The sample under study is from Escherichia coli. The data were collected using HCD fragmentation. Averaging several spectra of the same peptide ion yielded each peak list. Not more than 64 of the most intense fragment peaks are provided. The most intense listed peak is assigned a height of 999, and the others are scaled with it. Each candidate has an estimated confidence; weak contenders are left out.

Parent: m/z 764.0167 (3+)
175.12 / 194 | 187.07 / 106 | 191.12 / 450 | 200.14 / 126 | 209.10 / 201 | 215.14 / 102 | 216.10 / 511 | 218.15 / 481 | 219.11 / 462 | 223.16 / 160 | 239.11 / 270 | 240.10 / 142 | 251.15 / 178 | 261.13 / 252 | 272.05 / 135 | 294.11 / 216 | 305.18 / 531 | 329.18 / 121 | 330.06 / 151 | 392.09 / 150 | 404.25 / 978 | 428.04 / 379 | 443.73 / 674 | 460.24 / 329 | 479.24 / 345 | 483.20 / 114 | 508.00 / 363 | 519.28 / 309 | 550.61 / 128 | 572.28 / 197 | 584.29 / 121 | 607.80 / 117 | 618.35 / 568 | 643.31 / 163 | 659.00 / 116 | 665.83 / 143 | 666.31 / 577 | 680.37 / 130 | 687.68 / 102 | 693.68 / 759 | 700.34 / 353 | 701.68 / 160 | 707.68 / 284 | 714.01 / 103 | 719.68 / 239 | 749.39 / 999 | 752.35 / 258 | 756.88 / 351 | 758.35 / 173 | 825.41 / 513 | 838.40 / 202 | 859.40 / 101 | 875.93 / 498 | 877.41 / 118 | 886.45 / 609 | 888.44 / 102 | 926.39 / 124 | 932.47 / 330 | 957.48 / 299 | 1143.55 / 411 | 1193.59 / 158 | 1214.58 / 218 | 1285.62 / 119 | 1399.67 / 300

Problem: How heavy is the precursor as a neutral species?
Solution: 2289.028 Da, the result of (m/z minus 1.00728) times 3.

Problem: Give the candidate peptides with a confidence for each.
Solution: MS(ph)QLTHINAAGEAHMVDVSAK, probability 0.99

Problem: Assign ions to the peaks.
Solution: int GE 187.07 | y2-H2O 200.14 | int AH 209.10 | int LT 215.14 | y2 218.15 | int HI-CO 223.16 | int TH 239.11 | int HI 251.15 | y3 305.18 | y4 404.25 | y8++ 443.73 | y9++ 479.24 | int HMVD 483.20 | y5 519.28 | y11++ 572.28 | y12++ 607.80 | y6 618.35 | y13++ 643.31 | y14++ 700.34 | y7 749.39 | y15++ 756.88 | y16++ 825.41 | y17++ 875.93 | y8 886.45 | y18++ 932.47 | y9 957.48 | y11 1143.55 | y12 1214.58 | y13 1285.62 | y14 1399.67

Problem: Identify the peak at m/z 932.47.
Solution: The ion observed at m/z 932.47 is y18++. It represents the last 18 residues (LTHINAAGEAHMVDVSAK), charge 2+.

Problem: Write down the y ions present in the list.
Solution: y2, y3, y4, y5, y6, y7, y8, y9, y11, y12, y13, y14, y15, y16, y17 and y18.